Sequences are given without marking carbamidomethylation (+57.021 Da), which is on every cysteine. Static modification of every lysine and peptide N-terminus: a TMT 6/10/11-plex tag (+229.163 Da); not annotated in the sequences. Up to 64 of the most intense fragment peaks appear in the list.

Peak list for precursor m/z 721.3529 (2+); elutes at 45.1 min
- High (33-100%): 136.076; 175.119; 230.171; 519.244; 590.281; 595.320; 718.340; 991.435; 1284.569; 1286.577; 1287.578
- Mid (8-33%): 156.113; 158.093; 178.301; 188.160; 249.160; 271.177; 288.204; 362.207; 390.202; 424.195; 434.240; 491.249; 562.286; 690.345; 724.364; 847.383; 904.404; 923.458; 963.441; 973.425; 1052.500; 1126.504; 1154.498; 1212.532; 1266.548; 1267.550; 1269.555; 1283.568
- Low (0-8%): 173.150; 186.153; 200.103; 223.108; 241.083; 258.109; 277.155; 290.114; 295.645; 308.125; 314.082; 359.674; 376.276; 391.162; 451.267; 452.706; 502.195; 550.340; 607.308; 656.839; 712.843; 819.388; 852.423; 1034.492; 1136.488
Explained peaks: 136.076 (Y immonium), 158.093 (y1-NH3), 175.119 (y1), 200.103 (internal AQ), 230.171 (whole tag), 249.160 (internal YL-CO), 258.109 (internal QE), 271.177 (y2-NH3), 277.155 (internal YL), 288.204 (y2), 290.114 (internal GSY-H2O), 308.125 (internal GSY), 362.207 (a1), 390.202 (b1), 434.240 (y3-NH3), 451.267 (y3), 491.249 (a2), 519.244 (b2), 562.286 (a3), 590.281 (b3), 595.320 (y5), 690.345 (a4), 712.843 (precursor-NH3 2+), 718.340 (b4), 724.364 (y6), 819.388 (a5), 847.383 (b5), 852.423 (y7), 904.404 (b6), 923.458 (y8), 963.441 (a7), 973.425 (b7-H2O), 991.435 (b7), 1034.492 (y9-H2O), 1052.500 (y9), 1126.504 (a8), 1136.488 (b8-H2O), 1154.498 (b8)
Peptide: CEAQEGSYLR, very high, 99%
Modifications: only the fixed ones | Elemental formula: C57[13C]4H97N16[15N]O21S | Precursor mass error: +2.9 ppm | Cleavages seen: 9 of 9 | Taxon: Mus musculus | Precursor neutral mass: 1440.691 Da

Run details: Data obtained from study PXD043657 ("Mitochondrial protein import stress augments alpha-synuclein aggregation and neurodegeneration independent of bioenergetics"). The sample was obtained from Mus musculus. Sample conditions: material: spinal cord, Triton X-100 insoluble fraction; extract: 0.5% Triton X-100 insoluble fraction. The protease here was trypsin. Acquisition was done on Orbitrap Fusion Lumos.